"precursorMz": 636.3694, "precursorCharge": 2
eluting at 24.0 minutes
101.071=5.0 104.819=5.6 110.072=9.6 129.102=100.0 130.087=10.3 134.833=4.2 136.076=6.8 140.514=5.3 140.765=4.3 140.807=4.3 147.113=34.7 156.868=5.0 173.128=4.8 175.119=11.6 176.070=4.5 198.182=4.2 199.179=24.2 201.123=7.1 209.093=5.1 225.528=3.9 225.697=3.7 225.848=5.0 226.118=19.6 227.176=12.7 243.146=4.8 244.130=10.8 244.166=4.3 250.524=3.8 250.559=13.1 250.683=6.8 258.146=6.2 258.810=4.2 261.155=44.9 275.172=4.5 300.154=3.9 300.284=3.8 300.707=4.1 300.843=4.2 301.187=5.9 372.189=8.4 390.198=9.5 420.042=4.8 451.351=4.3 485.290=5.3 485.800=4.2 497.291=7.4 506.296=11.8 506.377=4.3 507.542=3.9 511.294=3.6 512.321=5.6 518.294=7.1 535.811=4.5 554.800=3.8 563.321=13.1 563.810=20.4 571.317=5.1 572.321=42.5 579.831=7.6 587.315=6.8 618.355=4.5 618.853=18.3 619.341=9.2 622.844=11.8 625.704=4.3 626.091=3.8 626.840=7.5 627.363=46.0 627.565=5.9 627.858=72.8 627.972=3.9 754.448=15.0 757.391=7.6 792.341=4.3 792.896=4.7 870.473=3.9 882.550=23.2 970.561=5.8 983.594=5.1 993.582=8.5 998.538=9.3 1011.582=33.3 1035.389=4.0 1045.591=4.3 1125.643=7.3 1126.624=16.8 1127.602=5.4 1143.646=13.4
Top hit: ILERLEKENK
Confidence: 99%
Lower-ranked matches: none in contention
Chemical formula: C55H98N16O18 | Theoretical neutral mass: 1270.7245 Da | Precursor mass error: -0.2 ppm | Share of listed intensity explained: 56% | Cleavages seen: 7 of 9 | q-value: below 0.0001 | From protein: Dynamin-like GTPase OPA1, mitochondrial (OPA1, O60313) | Position in protein: 232-241 | Organism: Homo sapiens
Assignments:
129.102 y1-H2O
130.087 y1-NH3
147.113 y1
199.179 a2
227.176 b2
243.146 y2-H2O
244.130 y2-NH3
258.146 internal-EK
261.155 y2
372.189 y3-H2O
390.198 y3
497.291 b8-H2O++
506.296 b8++
512.321 b4
518.294 y4
554.800 b9-NH3++
563.321 b9++
571.317 y9-NH3++
579.831 y9++
627.363 prec-H2O++
627.858 prec-NH3++
754.448 b6
882.550 b7
983.594 a8
993.582 b8-H2O
1011.582 b8
1125.643 b9

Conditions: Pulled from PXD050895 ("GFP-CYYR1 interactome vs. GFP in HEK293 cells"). The sample is from Homo sapiens. The sample: strain: HEK293; material: cell lysate; extract: GFP-Trap affinity pull-down. The proteins had been digested by trypsin. The mass spectrometer used was Q Exactive HF-X, with HCD as the fragmentation method.